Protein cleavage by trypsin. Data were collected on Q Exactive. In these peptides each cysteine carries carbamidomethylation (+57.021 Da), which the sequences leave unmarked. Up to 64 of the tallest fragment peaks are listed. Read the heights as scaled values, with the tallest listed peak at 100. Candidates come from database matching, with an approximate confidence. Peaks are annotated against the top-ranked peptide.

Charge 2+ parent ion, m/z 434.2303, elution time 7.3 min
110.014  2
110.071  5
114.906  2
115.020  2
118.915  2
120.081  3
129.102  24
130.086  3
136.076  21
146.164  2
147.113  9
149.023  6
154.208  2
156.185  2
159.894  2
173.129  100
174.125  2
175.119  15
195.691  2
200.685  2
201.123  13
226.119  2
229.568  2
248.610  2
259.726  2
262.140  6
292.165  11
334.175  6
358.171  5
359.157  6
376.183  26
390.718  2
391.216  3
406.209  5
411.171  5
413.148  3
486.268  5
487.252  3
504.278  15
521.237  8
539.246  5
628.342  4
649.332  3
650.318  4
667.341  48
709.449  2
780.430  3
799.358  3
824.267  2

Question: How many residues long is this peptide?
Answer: 7 residues long.

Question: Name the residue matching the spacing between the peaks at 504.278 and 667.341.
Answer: The spacing comes out at 163.063. That corresponds to tyrosine (Y), residue mass 163.063.

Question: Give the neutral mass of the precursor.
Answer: Using (m/z − 1.00728) × 2, the mass is 866.446 Da.

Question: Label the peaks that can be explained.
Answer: 147.11 y(1) | 262.14 y(2) | 376.18 y(3) | 504.28 y(4) | 667.34 y(5) | 334.18 y(5)^2+ | 780.43 y(6) | 390.72 y(6)^2+ | 201.12 b(2) | 129.10 y(1)-H2O | 130.09 y(1)-NH3 | 358.17 y(3)-H2O | 359.16 y(3)-NH3 | 486.27 y(4)-H2O | 487.25 y(4)-NH3 | 649.33 y(5)-H2O | 650.32 y(5)-NH3 | 173.13 a(2) | 292.17 int. YK | 406.21 int. YKN | 521.24 int. YKND | 136.08 Imm-Y

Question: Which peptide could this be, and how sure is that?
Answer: SLYKNDK
Assignment confidence: near certain

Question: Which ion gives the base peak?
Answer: The peak at m/z 173.129 belongs to a(2), i.e. the first 2 residues (SL), charge 1+, minus CO.

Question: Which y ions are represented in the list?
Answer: y1, y2, y3, y4, y5 and y6.

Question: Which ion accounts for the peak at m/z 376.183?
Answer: The signal at m/z 376.183 corresponds to y(3), namely the last 3 residues (NDK), charge 1+.

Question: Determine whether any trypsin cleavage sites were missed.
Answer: 1 altogether: after K4.